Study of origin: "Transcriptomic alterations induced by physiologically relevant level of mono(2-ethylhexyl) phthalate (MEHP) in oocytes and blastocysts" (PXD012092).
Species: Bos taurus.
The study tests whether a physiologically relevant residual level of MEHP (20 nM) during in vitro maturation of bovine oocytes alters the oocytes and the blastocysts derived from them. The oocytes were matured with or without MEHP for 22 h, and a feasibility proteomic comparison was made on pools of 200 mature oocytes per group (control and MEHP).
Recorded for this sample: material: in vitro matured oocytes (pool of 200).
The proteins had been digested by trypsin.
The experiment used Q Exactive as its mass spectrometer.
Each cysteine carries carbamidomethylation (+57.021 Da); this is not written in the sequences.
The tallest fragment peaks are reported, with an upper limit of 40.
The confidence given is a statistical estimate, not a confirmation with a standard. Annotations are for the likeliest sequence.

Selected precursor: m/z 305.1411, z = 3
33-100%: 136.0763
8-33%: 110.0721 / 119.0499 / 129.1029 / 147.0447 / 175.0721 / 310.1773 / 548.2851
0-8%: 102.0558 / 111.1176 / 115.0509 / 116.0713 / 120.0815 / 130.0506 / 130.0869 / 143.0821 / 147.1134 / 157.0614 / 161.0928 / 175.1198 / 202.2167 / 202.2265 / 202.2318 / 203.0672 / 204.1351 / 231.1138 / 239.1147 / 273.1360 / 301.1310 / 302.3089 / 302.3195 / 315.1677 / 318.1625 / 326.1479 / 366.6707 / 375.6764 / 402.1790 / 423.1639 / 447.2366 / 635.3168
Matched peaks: {"immonium Y": 136.0763, "int DS-CO": 175.0721, "immonium H": 110.0721, "y4": 548.2851, "y2": 310.1773, "y1-H2O": 129.1029, "y3": 447.2366, "int TH": 239.1147, "y1": 147.1134, "y1-NH3": 130.0869, "int DS": 203.0672, "int HY": 301.1310, "y5": 635.3168, "int THY": 402.1790, "y6^2+": 375.6764, "int HY-CO": 273.1360, "int STH": 326.1479, "y5^2+": 318.1625, "y6-H2O^2+": 366.6707}
Rank 1: YDSTHYK
Confidence: 0.99
Also possible: none in contention
Formula: C41H56N10O14; Matched intensity: 69%; Backbone bonds with an ion: 6 of 6; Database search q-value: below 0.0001; Taxon: Bos taurus; Measured neutral mass: 912.401 Da; Order taken from the database: none